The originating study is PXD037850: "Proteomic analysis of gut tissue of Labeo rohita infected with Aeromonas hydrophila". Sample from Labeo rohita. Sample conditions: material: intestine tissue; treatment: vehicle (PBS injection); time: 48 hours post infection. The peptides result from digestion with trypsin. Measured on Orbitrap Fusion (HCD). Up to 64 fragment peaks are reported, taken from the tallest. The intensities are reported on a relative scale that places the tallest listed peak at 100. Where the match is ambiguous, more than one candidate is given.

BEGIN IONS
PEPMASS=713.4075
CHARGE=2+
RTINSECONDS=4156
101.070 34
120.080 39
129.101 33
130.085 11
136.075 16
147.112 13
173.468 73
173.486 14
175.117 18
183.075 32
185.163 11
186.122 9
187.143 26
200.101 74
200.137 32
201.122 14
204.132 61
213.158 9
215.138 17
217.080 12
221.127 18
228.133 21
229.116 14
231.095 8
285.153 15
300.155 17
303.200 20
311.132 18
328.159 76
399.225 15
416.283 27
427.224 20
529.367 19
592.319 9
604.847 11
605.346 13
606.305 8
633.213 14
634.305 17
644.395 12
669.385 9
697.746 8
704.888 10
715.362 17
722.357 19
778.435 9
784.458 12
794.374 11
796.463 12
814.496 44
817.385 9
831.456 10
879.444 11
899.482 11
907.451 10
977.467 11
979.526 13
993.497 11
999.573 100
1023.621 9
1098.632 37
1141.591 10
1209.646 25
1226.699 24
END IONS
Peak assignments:
999.573 → y10
328.159 → b3
200.101 → b2
204.132 → y2
814.496 → y8
101.070 → Q immonium
129.101 → y1-H2O
183.075 → b2-NH3
200.137 → internal QV-CO
416.283 → y4
1226.699 → y12
228.133 → internal QV
427.224 → b4
303.200 → y3
529.367 → y5
311.132 → b3-NH3
285.153 → internal QVG
229.116 → internal LD
201.122 → internal LD-CO
147.112 → y1
605.346 → y12-NH3++
644.395 → y6
185.163 → internal LV-CO
993.497 → b10-NH3
604.847 → y12-H2O++
130.085 → y1-NH3
704.888 → parent-NH3++
213.158 → internal LV
186.122 → y2-H2O
First choice: AQQVGQGLDILVGK [confident]
Modifications: none; Chemical formula: C62H108N18O20; Bonds covered: 10 of 13; Neutral mass: 1424.800 Da; Order not shown by the fragments: A1-Q2, G5-Q6, G7-L8